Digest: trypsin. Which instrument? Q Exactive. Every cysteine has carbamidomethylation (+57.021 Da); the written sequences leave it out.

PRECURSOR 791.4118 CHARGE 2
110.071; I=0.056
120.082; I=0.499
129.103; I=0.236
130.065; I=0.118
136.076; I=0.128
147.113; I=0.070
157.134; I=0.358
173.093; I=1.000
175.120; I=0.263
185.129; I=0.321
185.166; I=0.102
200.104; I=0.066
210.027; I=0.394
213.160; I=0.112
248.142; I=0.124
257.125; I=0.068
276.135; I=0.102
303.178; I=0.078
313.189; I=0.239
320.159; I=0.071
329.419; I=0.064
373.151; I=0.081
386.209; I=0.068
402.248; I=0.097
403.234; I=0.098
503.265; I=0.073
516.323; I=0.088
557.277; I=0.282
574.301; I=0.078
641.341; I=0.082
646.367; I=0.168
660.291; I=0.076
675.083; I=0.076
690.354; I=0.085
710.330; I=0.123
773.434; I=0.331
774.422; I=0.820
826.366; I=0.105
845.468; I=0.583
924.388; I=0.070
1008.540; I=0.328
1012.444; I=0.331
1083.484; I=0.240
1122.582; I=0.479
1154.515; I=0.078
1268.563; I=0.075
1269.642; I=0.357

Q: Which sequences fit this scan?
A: LAQFNYAQMLVQR - 99%

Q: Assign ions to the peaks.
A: [(774.422, "y6"), (845.468, "y7"), (120.082, "immonium F"), (1122.582, "y9"), (157.134, "a2"), (1269.642, "y10"), (1008.540, "y8"), (185.129, "b2"), (557.277, "b5-NH3"), (175.120, "y1"), (313.189, "b3"), (646.367, "y5"), (136.076, "immonium Y"), (248.142, "int. QF-CO"), (213.160, "int. LV"), (276.135, "int. QF"), (185.166, "int. LV-CO"), (402.248, "y3"), (303.178, "y2"), (574.301, "b5"), (200.104, "int. AQ")]

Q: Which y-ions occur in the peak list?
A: y1, y2, y3, y5, y6, y7, y8, y9 and y10.